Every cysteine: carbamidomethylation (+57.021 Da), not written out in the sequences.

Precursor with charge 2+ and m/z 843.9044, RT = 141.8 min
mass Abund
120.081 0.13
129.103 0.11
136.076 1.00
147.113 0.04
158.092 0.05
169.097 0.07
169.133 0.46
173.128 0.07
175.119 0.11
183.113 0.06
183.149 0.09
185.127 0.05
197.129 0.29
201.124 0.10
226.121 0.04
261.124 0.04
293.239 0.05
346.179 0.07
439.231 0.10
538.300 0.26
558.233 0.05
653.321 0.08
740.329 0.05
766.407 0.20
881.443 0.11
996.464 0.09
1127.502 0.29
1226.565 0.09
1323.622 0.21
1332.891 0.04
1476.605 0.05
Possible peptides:
1. LSYPVMDDLDVYTR, 0.99
Theoretical neutral mass: 1685.7971 Da; Precursor error: -1.7 ppm; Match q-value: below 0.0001; Organism: Proteus mirabilis; Observed mass: 1685.794 Da
Marked peaks: y1 +R at 175.119, y3 +YT at 439.231, y4 +V at 538.300, y5 +D at 653.321, y6 +L at 766.407, y7 +D at 881.443, y8 +D at 996.464, y9 +M at 1127.502, y10 +V at 1226.565, y11 +P at 1323.622, b2 +LS at 201.124, y1-NH3 at 158.092, b2-H2O at 183.113, b3-H2O at 346.179, a2 at 173.128, internal PV-CO at 169.133, internal PV at 197.129, internal YP at 261.124, Imm-Y at 136.076

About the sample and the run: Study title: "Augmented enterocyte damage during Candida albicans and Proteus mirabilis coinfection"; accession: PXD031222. The study's record names Candida albicans and Proteus mirabilis HI4320. Recorded for this sample: strain: HI4320; medium: KBM cell culture medium; treatment: none (unconditioned medium); time: 5 h. The protein sample was treated with trypsin for digestion. Instrument for these spectra: Q Exactive HF.